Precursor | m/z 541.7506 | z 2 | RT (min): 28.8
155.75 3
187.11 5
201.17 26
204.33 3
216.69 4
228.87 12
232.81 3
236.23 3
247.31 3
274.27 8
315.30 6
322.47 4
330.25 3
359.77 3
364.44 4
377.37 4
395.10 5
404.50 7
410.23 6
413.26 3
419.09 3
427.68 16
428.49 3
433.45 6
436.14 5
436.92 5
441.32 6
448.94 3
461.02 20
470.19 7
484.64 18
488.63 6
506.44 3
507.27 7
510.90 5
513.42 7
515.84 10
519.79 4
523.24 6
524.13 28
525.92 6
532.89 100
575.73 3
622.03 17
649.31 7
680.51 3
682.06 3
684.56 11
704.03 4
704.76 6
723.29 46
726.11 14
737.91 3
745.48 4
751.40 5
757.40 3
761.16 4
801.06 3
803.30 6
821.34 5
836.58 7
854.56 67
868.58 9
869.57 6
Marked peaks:
436.14  y(3)
507.27  y(4)
622.03  y(5)
723.29  y(6)
854.56  y(7)
427.68  y(7)^2
484.64  y(8)^2
228.87  b(2)
461.02  b(4)
761.16  b(7)
201.17  a(2)
532.89  p-H2O^2
Possible sequences:
#1 DIMTDANFR - 0.99
Formula: C45H71N13O16S; Error: +0.4 ppm; Backbone bonds with an ion: 7 of 8; Protein: Dihydroxy-acid dehydratase (ilvD, A0ABY6HBK0); Protein positions: 248-256; Taxon: Acetobacterium wieringae; Observed mass: 1081.487 Da

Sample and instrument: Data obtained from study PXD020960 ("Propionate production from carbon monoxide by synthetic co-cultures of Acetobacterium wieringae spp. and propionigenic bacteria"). Organisms in this study: Acetobacterium wieringae and Anaerotignum neopropionicum DSM 3847. Conditions of this sample: strain: Acetobacterium wieringae strain JM + Anaerotignum neopropionicum DSM 3847; material: cell pellet; treatment: carbon monoxide with 20 mM acetate; medium: basal medium with 1 mM formate, 0.1 g/L yeast extract, 20 mM acetate, CO/N2/CO2 (50:30:20) headspace; time: day 15; extract: SDS lysate, in-gel trypsin digest; fraction: gel slice 2. Peptides were produced with trypsin as the protease. These are CID spectra acquired on LTQ Orbitrap. Fragment masses are of low resolution, good to about 0.5 m/z.